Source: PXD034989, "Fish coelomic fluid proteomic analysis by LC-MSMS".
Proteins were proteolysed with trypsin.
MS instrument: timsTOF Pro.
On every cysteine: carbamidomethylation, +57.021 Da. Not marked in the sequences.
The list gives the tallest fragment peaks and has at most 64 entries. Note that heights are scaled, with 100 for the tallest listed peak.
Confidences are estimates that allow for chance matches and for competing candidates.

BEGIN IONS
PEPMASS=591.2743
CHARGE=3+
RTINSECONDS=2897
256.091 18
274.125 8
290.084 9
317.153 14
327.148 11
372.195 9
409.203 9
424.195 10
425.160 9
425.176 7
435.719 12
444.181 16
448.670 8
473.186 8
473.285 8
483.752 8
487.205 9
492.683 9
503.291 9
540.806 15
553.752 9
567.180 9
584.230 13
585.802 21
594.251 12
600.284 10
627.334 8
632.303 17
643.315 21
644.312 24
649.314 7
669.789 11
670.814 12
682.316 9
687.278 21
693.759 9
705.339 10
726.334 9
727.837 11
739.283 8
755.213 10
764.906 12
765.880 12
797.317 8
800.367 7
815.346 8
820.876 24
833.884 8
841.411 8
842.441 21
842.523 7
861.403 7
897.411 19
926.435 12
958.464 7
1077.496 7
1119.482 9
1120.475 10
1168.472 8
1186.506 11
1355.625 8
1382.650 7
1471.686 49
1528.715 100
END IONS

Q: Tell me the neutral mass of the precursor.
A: 1770.801 Da [(m/z − 1.00728) × 3].

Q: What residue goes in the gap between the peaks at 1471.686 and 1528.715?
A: Spacing 57.029 -> glycine (G), residue mass 57.021.

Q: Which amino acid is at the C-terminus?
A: The residue is lysine (K).

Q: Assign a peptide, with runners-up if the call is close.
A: DQGWDGRDPLCEPVK 99%

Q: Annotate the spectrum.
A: 1528.715 y13, 1471.686 y12, 585.802 y10^2+, 643.315 y11^2+, 842.441 y7, 632.303 y5, 444.181 int. DGRD, 727.837 y12-NH3^2+, 797.317 b7-H2O, 815.346 b7

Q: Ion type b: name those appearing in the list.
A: b7.

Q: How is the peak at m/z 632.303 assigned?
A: m/z 632.303, ion y5, the last 5 residues (CEPVK), charge 1+.

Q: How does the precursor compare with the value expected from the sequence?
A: Taking 591.2738 as the calculated m/z, the error equals +0.9 ppm.

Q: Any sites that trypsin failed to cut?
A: The sequence shows 1: after R7.